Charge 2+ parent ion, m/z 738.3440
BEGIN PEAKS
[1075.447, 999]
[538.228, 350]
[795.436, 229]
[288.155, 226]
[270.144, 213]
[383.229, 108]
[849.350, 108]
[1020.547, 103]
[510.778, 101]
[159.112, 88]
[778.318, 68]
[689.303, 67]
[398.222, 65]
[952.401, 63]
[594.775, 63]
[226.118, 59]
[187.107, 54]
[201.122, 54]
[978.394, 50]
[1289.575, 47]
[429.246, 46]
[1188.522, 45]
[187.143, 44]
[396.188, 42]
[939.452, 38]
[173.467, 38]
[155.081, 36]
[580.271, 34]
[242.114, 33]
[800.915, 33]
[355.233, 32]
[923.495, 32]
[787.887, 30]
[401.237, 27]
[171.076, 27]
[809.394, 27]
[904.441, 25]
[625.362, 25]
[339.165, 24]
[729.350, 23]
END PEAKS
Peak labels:
1075.447: y9
538.228: y9++
288.155: b3
270.144: b3-H2O
383.229: b4-H2O
849.350: y7
159.112: a2
778.318: y6
594.775: y10++
187.107: b2
201.122: int. VT
978.394: y8
1289.575: y11
1188.522: y10
401.237: b4
Best match: SVTLPEAC[+58.0055]QQEGR
Reliability: firm, 99%
Not ruled out: none found
Formula: C59H98N18O24S
Calculated mass: 1474.6722 Da
Mass error: +0.8 ppm
Share of listed intensity explained: 66%
Bond coverage: 6 of 12
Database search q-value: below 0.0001

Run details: In terms of species, the sample is from Sus scrofa. Sample details: material: vocal fold; treatment: decellularized. The digesting enzyme was trypsin. Spectrometer: Orbitrap Fusion.